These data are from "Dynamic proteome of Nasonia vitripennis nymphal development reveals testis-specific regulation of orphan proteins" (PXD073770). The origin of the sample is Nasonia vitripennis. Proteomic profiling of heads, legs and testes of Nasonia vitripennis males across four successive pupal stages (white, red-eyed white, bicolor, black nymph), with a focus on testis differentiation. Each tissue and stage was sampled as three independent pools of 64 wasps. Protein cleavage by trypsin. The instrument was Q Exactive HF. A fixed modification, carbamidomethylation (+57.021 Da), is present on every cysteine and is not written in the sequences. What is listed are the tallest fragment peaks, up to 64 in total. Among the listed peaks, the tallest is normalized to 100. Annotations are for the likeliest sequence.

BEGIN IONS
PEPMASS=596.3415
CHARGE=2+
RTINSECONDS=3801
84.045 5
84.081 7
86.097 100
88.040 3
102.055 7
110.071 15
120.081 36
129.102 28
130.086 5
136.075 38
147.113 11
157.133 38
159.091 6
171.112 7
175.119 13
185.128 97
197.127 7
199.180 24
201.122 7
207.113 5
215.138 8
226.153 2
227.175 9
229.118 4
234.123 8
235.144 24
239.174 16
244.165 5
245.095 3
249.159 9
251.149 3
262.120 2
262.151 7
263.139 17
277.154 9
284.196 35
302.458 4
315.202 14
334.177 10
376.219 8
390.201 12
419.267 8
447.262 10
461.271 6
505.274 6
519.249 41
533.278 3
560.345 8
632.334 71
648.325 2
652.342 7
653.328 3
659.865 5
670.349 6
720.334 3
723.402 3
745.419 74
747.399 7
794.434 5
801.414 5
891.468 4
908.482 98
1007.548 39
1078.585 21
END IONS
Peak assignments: 175.119 (y1), 262.151 (y2), 519.249 (y4), 632.334 (y5), 745.419 (y6), 908.482 (y7), 1007.548 (y8), 1078.585 (y9), 185.128 (b2), 284.196 (b3), 447.262 (b4), 560.345 (b5), 157.133 (a2), 419.267 (a4), 171.112 (int AV), 199.180 (int LL-CO), 227.175 (int LL), 235.144 (int VY-CO), 249.159 (int YL-CO), 263.139 (int VY), 277.154 (int YL), 334.177 (int AVY), 376.219 (int VYL), 84.045 (E-H2O immonium), 86.097 (L/I immonium), 102.055 (E immonium), 136.075 (Y immonium)
Peptide matches:
- IAVYLLEQSR (99%)
PTMs: none; Monoisotopic mass: 1190.6659 Da; Share of listed intensity explained: 75%; Order not fixed by the main ion series: E7-Q8